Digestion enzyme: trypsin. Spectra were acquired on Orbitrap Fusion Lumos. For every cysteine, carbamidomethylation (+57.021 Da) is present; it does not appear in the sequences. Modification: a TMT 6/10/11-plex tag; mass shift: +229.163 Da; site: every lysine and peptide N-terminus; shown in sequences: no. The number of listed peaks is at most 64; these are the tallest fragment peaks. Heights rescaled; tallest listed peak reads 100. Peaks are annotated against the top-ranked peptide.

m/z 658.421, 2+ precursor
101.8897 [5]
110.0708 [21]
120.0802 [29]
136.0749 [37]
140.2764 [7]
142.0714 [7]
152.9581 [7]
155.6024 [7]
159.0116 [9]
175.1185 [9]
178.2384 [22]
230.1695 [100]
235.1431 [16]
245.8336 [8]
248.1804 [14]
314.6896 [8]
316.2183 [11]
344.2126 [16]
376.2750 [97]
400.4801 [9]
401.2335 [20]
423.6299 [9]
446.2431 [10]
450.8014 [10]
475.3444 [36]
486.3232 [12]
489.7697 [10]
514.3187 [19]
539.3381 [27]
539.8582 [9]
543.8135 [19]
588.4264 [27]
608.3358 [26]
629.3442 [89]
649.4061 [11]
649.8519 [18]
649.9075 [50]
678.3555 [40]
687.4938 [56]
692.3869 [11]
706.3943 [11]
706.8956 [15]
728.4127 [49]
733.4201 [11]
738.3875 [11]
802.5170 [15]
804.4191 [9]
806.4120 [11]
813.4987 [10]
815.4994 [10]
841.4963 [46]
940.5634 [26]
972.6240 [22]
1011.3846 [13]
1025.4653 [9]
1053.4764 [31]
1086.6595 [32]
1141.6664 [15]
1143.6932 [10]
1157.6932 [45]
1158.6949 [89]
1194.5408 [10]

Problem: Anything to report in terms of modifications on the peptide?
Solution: No, none.

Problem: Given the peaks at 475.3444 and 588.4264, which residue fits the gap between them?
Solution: Gap 113.0820: leucine or isoleucine (L/I), residue mass 113.0841.

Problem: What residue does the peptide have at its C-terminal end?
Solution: Lysine (K)

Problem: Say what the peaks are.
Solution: 376.2750 y1+; 475.3444 y2+; 588.4264 y3+; 687.4938 y4+; 802.5170 y5+; 972.6240 y7+; 344.2126 b1+; 401.2335 b2+; 514.3187 b3+; 629.3442 b4+; 728.4127 b5+; 841.4963 b6+; 940.5634 b7+; 316.2183 a1+; 486.3232 a3+; 813.4987 a6+; 649.9075 precursor-NH3++; 230.1695 tag ion

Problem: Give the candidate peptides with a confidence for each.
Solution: NGLDVLVK (confidence 0.99)

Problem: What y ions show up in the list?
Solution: y1, y2, y3, y4, y5 and y7.

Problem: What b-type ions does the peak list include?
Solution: b1, b2, b3, b4, b5, b6 and b7.